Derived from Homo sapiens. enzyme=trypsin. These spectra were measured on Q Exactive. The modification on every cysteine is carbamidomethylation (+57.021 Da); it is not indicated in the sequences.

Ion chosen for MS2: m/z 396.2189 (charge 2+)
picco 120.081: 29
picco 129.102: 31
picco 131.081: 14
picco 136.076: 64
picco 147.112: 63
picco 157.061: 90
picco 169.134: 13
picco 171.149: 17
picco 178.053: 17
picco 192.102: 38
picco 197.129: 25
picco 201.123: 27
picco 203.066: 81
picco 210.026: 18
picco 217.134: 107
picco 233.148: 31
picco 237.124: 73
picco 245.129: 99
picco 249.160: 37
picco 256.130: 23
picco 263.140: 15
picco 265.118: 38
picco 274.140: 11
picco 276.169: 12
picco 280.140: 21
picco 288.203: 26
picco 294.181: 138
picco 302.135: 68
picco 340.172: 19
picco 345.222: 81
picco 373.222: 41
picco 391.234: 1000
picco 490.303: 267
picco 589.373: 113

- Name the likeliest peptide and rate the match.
  SDVVPFK
Match confidence: confident
Also possible: none found

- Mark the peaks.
    147.112 y1+
  294.181 y2+
  391.234 y3+
  490.303 y4+
  589.373 y5+
  203.066 b2+
  302.135 b3+
  129.102 y1-H2O+
  276.169 y2-H2O+
  373.222 y3-H2O+
  274.140 a3+
  169.134 internal VP-CO
  197.129 internal VP
  217.134 internal PF-CO
  245.129 internal PF
  120.081 F immonium